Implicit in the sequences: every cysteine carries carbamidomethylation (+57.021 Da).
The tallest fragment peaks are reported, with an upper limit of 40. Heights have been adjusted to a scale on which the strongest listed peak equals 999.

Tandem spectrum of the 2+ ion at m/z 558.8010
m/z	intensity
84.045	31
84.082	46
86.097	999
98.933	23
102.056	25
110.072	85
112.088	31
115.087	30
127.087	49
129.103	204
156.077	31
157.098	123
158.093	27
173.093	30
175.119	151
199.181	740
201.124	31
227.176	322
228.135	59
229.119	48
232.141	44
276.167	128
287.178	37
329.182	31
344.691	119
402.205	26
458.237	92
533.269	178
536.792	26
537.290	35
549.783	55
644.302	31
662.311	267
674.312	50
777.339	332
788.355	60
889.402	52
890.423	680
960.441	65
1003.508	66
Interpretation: IILDEGAETR, 0.99
Elemental formula: C47H81N13O18; Mass error: +4.6 ppm; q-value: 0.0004; Organism: Candidatus Nitrospira; Neutral mass: 1115.587 Da
Peak labels: 86.10 is imm L/I, 199.18 is a2, 890.42 is y8, 777.34 is y7, 227.18 is b2, 662.31 is y6, 533.27 is y5, 175.12 is y1, 276.17 is y2, 458.24 is y4-18, 1003.51 is y9, 229.12 is LD internal, 84.05 is imm E-18, 112.09 is imm R-17, 644.30 is y6-18, 201.12 is LD-28 internal, 158.09 is y1-17, 102.06 is imm E

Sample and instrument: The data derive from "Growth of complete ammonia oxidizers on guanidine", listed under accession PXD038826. Sample species: Candidatus Nitrospira inopinata. The protease here was trypsin. Fragmentation by HCD; spectra measured on Q Exactive HF.